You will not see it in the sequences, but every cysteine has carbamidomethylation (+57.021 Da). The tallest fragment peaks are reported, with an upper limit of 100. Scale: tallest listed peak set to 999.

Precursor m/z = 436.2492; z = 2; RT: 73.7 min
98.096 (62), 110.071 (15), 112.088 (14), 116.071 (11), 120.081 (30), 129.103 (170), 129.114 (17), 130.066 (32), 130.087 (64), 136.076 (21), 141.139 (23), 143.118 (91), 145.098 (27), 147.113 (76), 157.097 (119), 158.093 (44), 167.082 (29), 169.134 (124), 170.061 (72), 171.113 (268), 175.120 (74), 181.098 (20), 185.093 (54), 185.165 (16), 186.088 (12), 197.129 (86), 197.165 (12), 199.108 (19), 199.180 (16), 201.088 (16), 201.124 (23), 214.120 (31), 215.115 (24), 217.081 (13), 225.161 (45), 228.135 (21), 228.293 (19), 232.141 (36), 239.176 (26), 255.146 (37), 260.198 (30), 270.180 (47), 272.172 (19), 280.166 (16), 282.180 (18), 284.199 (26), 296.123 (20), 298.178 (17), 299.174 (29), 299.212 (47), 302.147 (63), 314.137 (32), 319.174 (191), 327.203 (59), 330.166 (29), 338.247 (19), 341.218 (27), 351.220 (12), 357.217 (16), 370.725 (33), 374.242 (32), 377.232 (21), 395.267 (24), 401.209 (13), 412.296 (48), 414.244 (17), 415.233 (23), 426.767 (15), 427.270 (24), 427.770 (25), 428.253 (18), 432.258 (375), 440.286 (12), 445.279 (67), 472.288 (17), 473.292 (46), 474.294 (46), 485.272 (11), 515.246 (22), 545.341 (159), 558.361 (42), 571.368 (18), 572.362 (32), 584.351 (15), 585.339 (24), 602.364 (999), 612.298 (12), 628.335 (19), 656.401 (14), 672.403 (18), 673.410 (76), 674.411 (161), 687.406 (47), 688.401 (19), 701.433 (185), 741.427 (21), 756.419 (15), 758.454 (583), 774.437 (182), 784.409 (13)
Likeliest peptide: PSEIANLK (prob. 90%)
Mods: none | Monoisotopic mass: 870.4811 Da | Precursor mass error: +3.2 ppm | Cleavages seen: 7 of 7 | Cleavage: one end was not made by the enzyme | Residues whose order the peaks leave open: none
What each peak is:
129.10: y1-H2O
130.09: y1-NH3
147.11: y1
157.10: a2
167.08: b2-H2O
185.09: b2
260.20: y2
296.12: b3-H2O
314.14: b3
357.22: y3-NH3
374.24: y3
427.27: y4-H2O
428.25: y4-NH3
445.28: y4
558.36: y5
612.30: b6
687.41: y6
756.42: y7-H2O
774.44: y7

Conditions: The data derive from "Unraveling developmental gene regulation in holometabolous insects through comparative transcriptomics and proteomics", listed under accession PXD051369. Source organism: Bombyx mori. The sample: material: whole animal; time: pupa, day 3 post-pupation; stage: pupa. enzyme=trypsin. Run on Orbitrap Exploris 480, fragmented with HCD.